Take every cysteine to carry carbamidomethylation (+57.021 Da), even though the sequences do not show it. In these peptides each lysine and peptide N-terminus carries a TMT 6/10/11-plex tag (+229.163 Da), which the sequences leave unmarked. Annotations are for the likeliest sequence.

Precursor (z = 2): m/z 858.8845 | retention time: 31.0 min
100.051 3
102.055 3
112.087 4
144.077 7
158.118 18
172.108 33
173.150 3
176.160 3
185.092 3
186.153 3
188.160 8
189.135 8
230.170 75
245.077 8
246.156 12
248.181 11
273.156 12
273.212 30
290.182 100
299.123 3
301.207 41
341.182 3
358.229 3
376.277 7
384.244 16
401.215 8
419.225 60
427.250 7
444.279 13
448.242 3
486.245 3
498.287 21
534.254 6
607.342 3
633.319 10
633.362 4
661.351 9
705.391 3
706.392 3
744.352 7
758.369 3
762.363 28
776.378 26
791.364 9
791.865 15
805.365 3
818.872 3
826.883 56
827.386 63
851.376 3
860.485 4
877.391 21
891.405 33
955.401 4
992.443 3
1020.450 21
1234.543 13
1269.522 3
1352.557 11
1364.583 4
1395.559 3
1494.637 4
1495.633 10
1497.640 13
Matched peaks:
y1 +R(+14.02) 189.135
y2 +T 290.182
y3 +E 419.225
y4 +D 534.254
y5 +V 633.319
y6 +E 762.363
y7 +D 877.391
y10 +NYD 1269.522
b1 +A 301.207
b2 +M(+15.99) 448.242
b6 955.401
y1-NH3 172.108
y2-NH3 273.156
y3-H2O 401.215
y6-H2O 744.352
y11-CH4SO 1352.557
b2-CH4SO 384.244
b3-CH4SO 498.287
b4-CH4SO 661.351
b5-CH4SO 776.378
b6-CH4SO 891.405
b7-CH4SO 1020.450
b9-CH4SO 1234.543
a1 273.212
prec-CH4SO++ 826.883
internal-DE 245.077
imm. E 102.055
cleaved tag 230.170
prec-CH4SO++ M+1 827.386
Top hit: AM(+15.99)NYDDEVDETR(+14.02) (0.90)
PTMs: oxidation on M2 and methylation on R12; Calculated mass: 1715.7511 Da; Matched intensity: 78%; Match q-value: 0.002; Protein's organism: Mus musculus; Observed mass: 1715.754 Da; Order not shown by the fragments: N3-D5

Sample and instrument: The analysed material came from Mus musculus. Peptides were generated by digestion with trypsin. Instrument and fragmentation method: Q Exactive, HCD.